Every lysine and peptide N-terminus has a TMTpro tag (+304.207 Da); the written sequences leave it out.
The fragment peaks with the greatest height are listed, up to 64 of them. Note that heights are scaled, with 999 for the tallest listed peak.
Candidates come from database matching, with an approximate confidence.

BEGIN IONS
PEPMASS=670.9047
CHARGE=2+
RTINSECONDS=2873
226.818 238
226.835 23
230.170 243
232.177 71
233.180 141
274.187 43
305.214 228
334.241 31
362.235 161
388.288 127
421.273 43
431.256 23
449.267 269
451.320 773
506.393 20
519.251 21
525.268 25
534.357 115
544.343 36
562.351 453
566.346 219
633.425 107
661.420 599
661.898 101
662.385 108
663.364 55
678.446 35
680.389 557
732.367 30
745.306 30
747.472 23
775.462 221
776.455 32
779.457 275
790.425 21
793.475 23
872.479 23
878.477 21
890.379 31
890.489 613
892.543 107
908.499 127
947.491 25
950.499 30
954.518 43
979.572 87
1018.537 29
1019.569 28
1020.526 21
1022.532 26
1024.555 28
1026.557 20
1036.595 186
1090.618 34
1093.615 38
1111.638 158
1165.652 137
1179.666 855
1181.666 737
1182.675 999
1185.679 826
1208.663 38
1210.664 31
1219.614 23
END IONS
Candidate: GSLVNDK
Certainty: 99%
Close rivals: none
PTMs: only the fixed ones | Formula: C46[13C]14H103N11[15N]4O18 | Theoretical neutral mass: 1339.7957 Da | Intensity explained: 48% | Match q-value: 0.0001 | Measured neutral mass: 1339.795 Da | Order not fixed by the main ion series: none
Annotated peaks:
- intact tag, 305.214
- a1, 334.241
- b1, 362.235
- a2, 421.273
- b2-H2O, 431.256
- b2, 449.267
- y1, 451.320
- a3, 534.357
- b3-H2O, 544.343
- b3, 562.351
- y2, 566.346
- a4, 633.425
- b4, 661.420
- prec-H2O++, 661.898
- prec-NH3++, 662.385
- y3-NH3, 663.364
- y3, 680.389
- a5, 747.472
- b5, 775.462
- y4, 779.457
- b6-H2O, 872.479
- b6, 890.489
- y5, 892.543
- y6, 979.572

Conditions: Protease used: trypsin. Instrument for these spectra: Orbitrap Fusion Lumos.